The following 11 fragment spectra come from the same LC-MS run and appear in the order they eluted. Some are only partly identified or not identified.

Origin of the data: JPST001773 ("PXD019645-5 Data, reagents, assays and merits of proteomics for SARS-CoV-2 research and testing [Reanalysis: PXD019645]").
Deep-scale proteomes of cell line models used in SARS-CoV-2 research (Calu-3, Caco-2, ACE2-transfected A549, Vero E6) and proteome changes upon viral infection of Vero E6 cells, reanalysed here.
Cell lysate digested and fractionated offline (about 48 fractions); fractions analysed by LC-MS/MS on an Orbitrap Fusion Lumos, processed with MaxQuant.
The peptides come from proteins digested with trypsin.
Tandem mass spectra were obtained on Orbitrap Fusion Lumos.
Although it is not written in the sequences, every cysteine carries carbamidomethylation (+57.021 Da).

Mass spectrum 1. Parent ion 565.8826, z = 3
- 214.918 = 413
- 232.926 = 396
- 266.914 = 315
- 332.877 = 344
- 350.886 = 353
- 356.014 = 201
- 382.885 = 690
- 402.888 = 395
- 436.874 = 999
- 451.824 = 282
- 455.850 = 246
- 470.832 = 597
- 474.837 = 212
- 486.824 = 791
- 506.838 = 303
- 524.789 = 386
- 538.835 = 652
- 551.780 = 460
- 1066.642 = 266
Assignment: no reliable match

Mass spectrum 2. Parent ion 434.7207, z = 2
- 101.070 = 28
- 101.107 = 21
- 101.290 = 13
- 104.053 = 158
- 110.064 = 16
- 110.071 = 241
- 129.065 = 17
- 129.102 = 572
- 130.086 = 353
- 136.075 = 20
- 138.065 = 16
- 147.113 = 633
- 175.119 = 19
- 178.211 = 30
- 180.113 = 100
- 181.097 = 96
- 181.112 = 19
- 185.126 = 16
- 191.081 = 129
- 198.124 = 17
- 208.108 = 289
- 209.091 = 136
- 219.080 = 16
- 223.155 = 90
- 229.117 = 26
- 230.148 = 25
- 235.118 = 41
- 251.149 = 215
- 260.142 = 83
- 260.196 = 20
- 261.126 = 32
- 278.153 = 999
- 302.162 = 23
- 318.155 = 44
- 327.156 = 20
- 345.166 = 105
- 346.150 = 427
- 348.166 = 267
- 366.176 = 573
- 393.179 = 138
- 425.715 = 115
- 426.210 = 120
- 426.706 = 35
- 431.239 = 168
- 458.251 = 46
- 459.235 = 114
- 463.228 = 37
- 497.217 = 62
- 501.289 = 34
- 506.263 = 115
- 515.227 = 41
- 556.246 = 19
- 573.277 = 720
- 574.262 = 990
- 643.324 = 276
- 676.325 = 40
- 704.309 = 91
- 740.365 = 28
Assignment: QPHLDMK
Est. probability: 0.99
Not ruled out: none found
Precursor mass error: -0.5 ppm
Explained intensity: 85%
Backbone bonds with an ion: 5 of 6
Interpreted peaks: 101.070: a1+; 101.107: imm K; 104.053: imm M; 110.071: imm H; 129.102: y1-H2O+; 130.086: y1-NH3+; 147.113: y1+; 198.124: a2+; 208.108: b2-H2O+; 209.091: b2-NH3+; 223.155: int HL-CO; 229.117: int LD; 235.118: int PH; 251.149: int HL; 260.142: y2-H2O+; 261.126: y2-NH3+; 278.153: y2+; 345.166: b3-H2O+; 346.150: b3-NH3+; 366.176: int HLD; 393.179: y3+; 425.715: precursor-H2O++; 426.210: precursor-NH3++; 458.251: b4-H2O+; 459.235: b4-NH3+; 463.228: int PHLD; 497.217: int HLDM; 506.263: y4+; 573.277: b5-H2O+; 574.262: b5-NH3+; 643.324: y5+

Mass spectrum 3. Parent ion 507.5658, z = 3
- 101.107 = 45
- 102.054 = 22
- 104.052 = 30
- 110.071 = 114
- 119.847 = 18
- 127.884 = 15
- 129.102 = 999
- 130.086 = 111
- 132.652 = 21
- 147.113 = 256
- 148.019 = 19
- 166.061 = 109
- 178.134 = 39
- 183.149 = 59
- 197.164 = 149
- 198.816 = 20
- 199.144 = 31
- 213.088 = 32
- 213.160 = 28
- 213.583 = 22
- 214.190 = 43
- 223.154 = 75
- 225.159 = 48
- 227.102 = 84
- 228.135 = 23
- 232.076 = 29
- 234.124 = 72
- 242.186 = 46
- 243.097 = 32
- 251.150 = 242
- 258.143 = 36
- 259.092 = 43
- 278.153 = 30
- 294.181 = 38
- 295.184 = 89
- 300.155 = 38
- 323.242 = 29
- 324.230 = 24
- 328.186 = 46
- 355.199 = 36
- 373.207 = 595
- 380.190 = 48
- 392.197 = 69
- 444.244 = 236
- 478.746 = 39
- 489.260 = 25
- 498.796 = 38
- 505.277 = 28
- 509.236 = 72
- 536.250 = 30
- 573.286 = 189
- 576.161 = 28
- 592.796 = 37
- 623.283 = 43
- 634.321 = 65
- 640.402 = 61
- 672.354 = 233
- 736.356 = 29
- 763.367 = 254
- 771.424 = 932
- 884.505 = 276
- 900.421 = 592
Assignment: no peptide assigned

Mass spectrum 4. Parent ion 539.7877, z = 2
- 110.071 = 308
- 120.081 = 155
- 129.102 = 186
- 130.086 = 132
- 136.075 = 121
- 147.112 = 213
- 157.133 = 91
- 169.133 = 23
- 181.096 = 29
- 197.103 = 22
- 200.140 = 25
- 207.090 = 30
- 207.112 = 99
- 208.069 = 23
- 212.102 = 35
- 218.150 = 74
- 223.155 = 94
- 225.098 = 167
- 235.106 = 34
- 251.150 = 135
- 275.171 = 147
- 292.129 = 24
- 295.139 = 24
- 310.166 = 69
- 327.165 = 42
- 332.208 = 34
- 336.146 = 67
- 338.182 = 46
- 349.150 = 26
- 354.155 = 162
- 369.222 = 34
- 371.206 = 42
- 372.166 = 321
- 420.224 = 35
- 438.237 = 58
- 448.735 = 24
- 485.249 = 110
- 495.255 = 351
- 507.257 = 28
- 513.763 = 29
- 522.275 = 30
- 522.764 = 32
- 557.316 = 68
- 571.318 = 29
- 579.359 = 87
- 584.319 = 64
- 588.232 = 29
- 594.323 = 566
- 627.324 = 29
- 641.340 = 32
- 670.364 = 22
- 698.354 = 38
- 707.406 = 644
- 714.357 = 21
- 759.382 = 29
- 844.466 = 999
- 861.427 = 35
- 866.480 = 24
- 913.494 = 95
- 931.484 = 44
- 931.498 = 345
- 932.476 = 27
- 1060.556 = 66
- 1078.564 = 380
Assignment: FSHLVGYGAK
Est. probability: 0.99
Not ruled out: none found
Precursor mass error: +0.1 ppm
Explained intensity: 84%
Backbone bonds with an ion: 9 of 9
Interpreted peaks: 110.071: imm H; 120.081: imm F; 129.102: y1-H2O+; 130.086: y1-NH3+; 136.075: imm Y; 147.112: y1+; 197.103: int SH-CO; 200.140: y2-H2O+; 207.112: a2+; 218.150: y2+; 223.155: int HL-CO; 225.098: int SH; 235.106: b2+; 251.150: int HL; 275.171: y3+; 292.129: int YGA; 338.182: int SHL; 349.150: int GYGA; 354.155: b3-H2O+; 372.166: b3+; 420.224: y4-H2O+; 438.237: y4+; 485.249: b4+; 495.255: y5+; 584.319: b5+; 594.323: y6+; 641.340: b6+; 707.406: y7+; 844.466: y8+; 861.427: b8+; 913.494: y9-H2O+; 931.498: y9+; 1078.564: precursor+

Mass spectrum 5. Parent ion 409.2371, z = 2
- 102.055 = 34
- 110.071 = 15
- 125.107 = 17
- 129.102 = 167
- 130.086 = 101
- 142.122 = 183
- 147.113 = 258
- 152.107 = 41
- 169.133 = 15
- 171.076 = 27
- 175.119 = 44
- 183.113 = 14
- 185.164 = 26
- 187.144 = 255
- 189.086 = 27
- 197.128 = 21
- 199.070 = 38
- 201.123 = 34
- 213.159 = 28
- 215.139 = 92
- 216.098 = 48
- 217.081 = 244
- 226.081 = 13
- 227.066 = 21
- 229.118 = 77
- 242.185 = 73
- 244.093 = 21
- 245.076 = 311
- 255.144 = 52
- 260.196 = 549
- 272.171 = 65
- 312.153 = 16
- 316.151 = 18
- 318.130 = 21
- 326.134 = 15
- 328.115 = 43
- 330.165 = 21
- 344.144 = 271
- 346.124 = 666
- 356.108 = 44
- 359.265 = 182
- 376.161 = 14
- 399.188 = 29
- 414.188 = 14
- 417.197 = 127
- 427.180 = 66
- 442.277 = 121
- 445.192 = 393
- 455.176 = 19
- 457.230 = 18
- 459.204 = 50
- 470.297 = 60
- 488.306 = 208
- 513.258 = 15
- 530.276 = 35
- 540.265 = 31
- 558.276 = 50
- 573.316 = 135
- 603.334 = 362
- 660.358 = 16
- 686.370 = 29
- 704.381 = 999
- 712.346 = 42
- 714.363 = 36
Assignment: ITDEVLK
Est. probability: 0.95
Not ruled out: none found
Precursor mass error: +0.4 ppm
Explained intensity: 82%
Backbone bonds with an ion: 6 of 6
Interpreted peaks: 102.055: imm E; 129.102: y1-H2O+; 130.086: y1-NH3+; 147.113: y1+; 185.164: int VL-CO; 187.144: a2+; 189.086: int TD-CO; 197.128: b2-H2O+; 199.070: int TD-H2O; 201.123: int EV-CO; 213.159: int VL; 215.139: b2+; 217.081: int TD; 227.066: int DE-H2O; 229.118: int EV; 242.185: y2-H2O+; 245.076: int DE; 260.196: y2+; 312.153: b3-H2O+; 326.134: int DEV-H2O; 328.115: int TDE-H2O; 330.165: b3+; 344.144: int DEV; 346.124: int TDE; 359.265: y3+; 445.192: int TDEV; 457.230: int DEVL; 459.204: b4+; 470.297: y4-H2O+; 488.306: y4+; 540.265: b5-H2O+; 558.276: b5+; 603.334: y5+; 686.370: y6-H2O+; 704.381: y6+

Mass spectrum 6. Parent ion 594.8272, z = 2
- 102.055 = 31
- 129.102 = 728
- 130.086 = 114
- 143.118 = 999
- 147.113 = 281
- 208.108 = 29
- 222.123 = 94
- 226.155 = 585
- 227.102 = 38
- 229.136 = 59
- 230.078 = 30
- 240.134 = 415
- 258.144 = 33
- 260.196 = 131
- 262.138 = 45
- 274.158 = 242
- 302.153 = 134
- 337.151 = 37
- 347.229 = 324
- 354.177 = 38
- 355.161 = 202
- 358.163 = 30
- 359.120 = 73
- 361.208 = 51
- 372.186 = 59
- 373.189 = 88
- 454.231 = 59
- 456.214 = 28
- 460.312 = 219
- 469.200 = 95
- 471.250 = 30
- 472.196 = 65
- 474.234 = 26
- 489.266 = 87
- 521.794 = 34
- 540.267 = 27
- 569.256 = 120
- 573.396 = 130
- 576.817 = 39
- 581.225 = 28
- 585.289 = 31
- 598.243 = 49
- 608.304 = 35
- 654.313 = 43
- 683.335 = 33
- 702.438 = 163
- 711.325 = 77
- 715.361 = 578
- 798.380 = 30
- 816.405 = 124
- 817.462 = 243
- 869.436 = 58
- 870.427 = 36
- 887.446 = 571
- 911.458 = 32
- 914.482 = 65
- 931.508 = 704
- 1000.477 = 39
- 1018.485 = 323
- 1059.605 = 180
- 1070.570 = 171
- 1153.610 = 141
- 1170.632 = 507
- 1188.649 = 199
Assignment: EKNDEILSLK
Est. probability: 0.99
Not ruled out: none found
Precursor mass error: +0.1 ppm
Explained intensity: 45%
Backbone bonds with an ion: 9 of 9
Interpreted peaks: 102.055: a1+; 129.102: y1-H2O+; 130.086: y1-NH3+; 147.113: y1+; 240.134: b2-H2O+; 258.144: b2+; 260.196: y2+; 347.229: y3+; 354.177: b3-H2O+; 355.161: b3-NH3+; 358.163: int DEI; 359.120: int NDE; 372.186: b3+; 460.312: y4+; 469.200: b4-H2O+; 521.794: y9-NH3++; 573.396: y5+; 598.243: b5-H2O+; 702.438: y6+; 711.325: b6-H2O+; 817.462: y7+; 914.482: y8-NH3+; 931.508: y8+; 1059.605: y9+; 1188.649: precursor+

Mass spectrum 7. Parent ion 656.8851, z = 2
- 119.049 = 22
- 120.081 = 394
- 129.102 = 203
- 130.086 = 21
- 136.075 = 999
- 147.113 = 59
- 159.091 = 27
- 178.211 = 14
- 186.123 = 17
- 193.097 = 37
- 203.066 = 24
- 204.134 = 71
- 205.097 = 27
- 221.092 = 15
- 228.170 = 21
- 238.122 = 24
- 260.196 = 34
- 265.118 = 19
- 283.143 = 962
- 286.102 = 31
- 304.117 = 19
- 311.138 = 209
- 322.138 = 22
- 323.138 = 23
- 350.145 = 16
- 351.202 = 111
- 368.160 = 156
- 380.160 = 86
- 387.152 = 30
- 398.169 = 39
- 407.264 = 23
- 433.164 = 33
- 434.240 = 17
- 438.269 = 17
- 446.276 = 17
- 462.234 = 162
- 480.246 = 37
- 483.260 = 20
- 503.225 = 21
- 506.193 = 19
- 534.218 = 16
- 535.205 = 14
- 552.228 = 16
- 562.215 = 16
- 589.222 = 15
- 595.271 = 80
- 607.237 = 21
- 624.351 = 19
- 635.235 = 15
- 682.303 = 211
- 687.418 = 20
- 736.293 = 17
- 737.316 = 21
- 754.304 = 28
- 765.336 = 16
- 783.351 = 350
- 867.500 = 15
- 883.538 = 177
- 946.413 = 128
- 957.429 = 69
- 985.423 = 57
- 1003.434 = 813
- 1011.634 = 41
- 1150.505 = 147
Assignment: SDVKPVIQWLK
Est. probability: 0.90
Not ruled out: none found
Precursor mass error: +0.4 ppm
Explained intensity: 10%
Backbone bonds with an ion: 7 of 10
Interpreted peaks: 129.102: y1-H2O+; 130.086: y1-NH3+; 147.113: y1+; 159.091: imm W; 203.066: b2+; 260.196: y2+; 446.276: y3+; 687.418: y5+; 867.500: b8+; 883.538: y7+; 1011.634: y8+

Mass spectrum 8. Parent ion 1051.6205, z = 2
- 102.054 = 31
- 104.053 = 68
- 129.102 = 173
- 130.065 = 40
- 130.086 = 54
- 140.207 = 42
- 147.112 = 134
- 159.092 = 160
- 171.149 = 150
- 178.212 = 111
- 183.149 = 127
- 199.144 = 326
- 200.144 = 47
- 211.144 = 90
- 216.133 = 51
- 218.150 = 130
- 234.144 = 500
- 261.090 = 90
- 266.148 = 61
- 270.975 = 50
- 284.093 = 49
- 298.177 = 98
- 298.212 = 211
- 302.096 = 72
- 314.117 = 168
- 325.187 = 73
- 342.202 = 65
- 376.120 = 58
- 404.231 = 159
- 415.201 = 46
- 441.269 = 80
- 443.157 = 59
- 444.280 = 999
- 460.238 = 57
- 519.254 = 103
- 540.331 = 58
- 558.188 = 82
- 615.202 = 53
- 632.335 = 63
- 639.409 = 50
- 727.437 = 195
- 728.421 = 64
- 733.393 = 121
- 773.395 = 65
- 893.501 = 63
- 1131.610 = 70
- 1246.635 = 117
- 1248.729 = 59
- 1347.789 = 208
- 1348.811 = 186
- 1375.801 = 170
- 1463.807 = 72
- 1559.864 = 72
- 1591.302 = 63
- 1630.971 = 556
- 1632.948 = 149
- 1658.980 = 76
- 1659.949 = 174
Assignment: VVVLEVQQRPQVPSVPISK
Est. probability: 0.99
Not ruled out: none found
Precursor mass error: +0.2 ppm
Explained intensity: 52%
Backbone bonds with an ion: 9 of 18
Interpreted peaks: 102.054: imm E; 129.102: y1-H2O+; 130.086: y1-NH3+; 147.112: y1+; 171.149: a2+; 183.149: int PI-CO; 199.144: b2+; 211.144: int PI; 216.133: y2-H2O+; 234.144: y2+; 298.177: int PIS; 298.212: b3+; 325.187: int PQV; 342.202: int VLE; 441.269: int VVLE; 444.280: y4+; 540.331: b5+; 639.409: b6+; 727.437: y7+; 728.421: b13-NH3++; 1375.801: b12+; 1463.807: y13+; 1559.864: b14+; 1658.980: b15+

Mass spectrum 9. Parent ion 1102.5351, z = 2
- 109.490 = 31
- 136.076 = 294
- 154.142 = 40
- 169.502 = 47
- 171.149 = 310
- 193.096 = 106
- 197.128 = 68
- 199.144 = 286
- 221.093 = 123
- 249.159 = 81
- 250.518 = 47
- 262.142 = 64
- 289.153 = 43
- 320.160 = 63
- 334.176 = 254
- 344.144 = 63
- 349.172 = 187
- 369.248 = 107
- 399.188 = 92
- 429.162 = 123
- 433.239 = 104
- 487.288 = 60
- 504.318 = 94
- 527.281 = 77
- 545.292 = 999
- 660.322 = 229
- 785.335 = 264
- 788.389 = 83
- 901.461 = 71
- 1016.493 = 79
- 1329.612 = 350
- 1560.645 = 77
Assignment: VVLGYLDDPSEDIQDPVSDK
Est. probability: 0.99
Not ruled out: none found
Precursor mass error: +1.1 ppm
Explained intensity: 81%
Backbone bonds with an ion: 10 of 19
Interpreted peaks: 136.076: imm Y; 171.149: a2+; 193.096: int GY-CO; 197.128: int PV; 199.144: b2+; 221.093: int GY; 262.142: y2+; 334.176: int LGY; 344.144: int LDD; 349.172: y3+; 369.248: b4+; 399.188: int DPVS; 429.162: int DPSE; 527.281: y5-H2O+; 545.292: y5+; 660.322: y6+; 788.389: y7+; 901.461: y8+; 1016.493: y9+; 1329.612: y12+

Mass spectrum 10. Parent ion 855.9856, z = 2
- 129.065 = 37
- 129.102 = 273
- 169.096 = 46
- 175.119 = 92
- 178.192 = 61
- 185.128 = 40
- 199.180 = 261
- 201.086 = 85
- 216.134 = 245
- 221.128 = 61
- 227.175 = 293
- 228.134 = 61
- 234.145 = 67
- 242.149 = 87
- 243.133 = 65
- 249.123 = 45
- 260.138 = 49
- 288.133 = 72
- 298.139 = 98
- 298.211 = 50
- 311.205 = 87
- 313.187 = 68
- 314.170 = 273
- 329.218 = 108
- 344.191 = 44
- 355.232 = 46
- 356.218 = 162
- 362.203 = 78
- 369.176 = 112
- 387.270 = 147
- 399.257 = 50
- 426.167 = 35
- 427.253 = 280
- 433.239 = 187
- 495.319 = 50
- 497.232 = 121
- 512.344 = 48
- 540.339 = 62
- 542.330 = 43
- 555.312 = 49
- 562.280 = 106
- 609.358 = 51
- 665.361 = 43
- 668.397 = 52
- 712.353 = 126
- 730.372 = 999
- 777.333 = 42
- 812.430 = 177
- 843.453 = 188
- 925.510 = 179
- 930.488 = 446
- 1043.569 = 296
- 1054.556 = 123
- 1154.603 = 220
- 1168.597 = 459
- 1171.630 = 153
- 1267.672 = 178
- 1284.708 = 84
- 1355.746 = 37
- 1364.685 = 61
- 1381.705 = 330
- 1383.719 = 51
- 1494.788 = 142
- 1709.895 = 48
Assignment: LLEALQLSLPAEAQSK
Est. probability: 0.99
Not ruled out: none found
Precursor mass error: +0.2 ppm
Explained intensity: 68%
Backbone bonds with an ion: 12 of 15
Interpreted peaks: 129.102: y1-H2O+; 169.096: int PA; 185.128: int AL; 199.180: a2+; 201.086: int EA; 216.134: y2-H2O+; 227.175: b2+; 234.145: y2+; 242.149: int LQ; 243.133: int LE; 298.139: int PAE; 313.187: int ALQ; 314.170: int LEA; 344.191: y3-H2O+; 355.232: int LQL; 356.218: b3+; 362.203: y3+; 369.176: int PAEA; 399.257: a4+; 427.253: b4+; 433.239: y4+; 497.232: int PAEAQ; 512.344: a5+; 540.339: b5+; 562.280: y5+; 668.397: b6+; 712.353: y7-H2O+; 730.372: y7+; 843.453: y8+; 930.488: y9+; 1043.569: y10+; 1154.603: y11-NH3+; 1171.630: y11+; 1267.672: y12-NH3+; 1284.708: y12+; 1355.746: y13+

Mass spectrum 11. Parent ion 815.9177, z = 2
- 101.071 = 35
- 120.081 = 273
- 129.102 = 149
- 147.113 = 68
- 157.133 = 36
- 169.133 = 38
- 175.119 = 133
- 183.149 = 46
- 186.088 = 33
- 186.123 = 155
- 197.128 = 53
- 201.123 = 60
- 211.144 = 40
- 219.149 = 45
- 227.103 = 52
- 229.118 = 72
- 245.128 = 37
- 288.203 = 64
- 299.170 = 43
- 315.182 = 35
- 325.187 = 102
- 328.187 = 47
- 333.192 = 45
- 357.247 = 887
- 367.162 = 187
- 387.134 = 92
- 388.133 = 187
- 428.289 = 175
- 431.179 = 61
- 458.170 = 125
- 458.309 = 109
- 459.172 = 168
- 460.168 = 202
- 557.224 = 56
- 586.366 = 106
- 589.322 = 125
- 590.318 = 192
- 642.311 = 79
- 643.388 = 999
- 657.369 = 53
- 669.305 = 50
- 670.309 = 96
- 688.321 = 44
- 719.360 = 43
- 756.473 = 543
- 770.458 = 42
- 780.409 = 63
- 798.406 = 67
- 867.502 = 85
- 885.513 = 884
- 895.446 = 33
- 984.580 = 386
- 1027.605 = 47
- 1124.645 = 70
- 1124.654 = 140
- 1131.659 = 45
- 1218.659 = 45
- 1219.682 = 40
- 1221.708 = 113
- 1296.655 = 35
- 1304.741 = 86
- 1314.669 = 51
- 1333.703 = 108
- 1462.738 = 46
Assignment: no reliable match